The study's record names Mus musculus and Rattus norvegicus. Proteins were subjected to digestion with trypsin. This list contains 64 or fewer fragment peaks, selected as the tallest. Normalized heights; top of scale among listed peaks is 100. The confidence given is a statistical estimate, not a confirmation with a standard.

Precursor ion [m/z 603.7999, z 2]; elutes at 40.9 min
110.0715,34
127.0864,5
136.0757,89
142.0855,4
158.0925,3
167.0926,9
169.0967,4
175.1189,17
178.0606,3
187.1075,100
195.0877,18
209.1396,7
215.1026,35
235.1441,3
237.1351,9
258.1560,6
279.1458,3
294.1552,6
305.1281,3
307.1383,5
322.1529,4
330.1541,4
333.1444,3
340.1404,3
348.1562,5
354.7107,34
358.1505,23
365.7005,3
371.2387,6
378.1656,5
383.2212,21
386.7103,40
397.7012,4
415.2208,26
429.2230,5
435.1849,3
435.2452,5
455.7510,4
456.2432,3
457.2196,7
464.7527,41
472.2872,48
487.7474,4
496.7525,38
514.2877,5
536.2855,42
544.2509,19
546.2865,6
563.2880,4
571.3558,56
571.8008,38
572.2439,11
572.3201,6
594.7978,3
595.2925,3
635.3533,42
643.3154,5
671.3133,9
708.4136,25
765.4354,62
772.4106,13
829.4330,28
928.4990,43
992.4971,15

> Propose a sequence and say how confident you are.
  DVYGHVTLM[Oxidation]R: firm

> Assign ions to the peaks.
immonium H	110.0715
immonium Y	136.0757
y1-NH3	158.0925
internal GH-CO	167.0926
y1	175.1189
a2	187.1075
internal GH	195.0877
internal HV-CO	209.1396
b2	215.1026
internal HV	237.1351
y2-CH4SO	258.1560
internal GHV	294.1552
y2-NH3	305.1281
y2	322.1529
y6-CH4SO++	354.7107
internal YGH	358.1505
y3-CH4SO	371.2387
b3	378.1656
y7-CH4SO++	383.2212
y6++	386.7103
y7++	415.2208
b4	435.1849
internal VYGH	457.2196
y8-CH4SO++	464.7527
y4-CH4SO	472.2872
y8-H2O++	487.7474
y8++	496.7525
y9-CH4SO++	514.2877
y4	536.2855
a5	544.2509
y9++	546.2865
y5-CH4SO	571.3558
precursor-CH4SO++	571.8008
b5	572.2439
precursor-H2O++	594.7978
precursor-NH3++	595.2925
y5	635.3533
a6	643.3154
b6	671.3133
y6-CH4SO	708.4136
y7-CH4SO	765.4354
y6	772.4106
y7	829.4330
y8-CH4SO	928.4990
y8	992.4971